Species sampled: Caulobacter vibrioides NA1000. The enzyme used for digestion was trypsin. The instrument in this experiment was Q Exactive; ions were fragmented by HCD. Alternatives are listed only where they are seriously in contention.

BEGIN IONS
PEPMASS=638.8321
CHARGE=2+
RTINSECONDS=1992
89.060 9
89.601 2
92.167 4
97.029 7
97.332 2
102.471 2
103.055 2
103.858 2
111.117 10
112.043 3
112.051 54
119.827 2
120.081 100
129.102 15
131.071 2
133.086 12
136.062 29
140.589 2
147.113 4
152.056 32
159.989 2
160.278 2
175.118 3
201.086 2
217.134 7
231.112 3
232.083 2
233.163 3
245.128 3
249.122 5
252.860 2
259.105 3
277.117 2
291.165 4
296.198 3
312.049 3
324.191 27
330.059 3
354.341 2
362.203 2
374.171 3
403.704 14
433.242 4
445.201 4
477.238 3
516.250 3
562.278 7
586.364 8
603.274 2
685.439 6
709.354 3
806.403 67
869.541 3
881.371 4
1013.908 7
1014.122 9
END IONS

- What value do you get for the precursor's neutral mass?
  (m/z − 1.00728) × 2 = 1275.650 Da.

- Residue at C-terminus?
  K, that is, lysine.

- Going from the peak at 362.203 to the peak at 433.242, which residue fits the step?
  It works out to 71.039, which fits alanine (A) (residue mass 71.037).

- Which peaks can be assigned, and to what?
  147.113,y1
291.165,y3
362.203,y4
433.242,y5
562.278,y6
709.354,y7
806.403,y8
403.704,y8^2
477.238,y9^2
324.191,b3
129.102,y1-H2O
296.198,a3
201.086,internal-EA
217.134,internal-FP-CO
245.128,internal-FP
249.122,internal-FE-CO
259.105,internal-FE-H2O
277.117,internal-FE
374.171,internal-PFE
603.274,internal-PFEAAS
120.081,immonium F

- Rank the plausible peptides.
  (pyro)-QVLFPFEAASGK
Confidence: high

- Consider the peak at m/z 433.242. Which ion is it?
  The peak at m/z 433.242 is y5: the last 5 residues (AASGK), charge 1+.

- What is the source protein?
  TonB-dependent outer membrane receptor (CCNA_01034, A0A0H3C8G9), residues 57 to 68.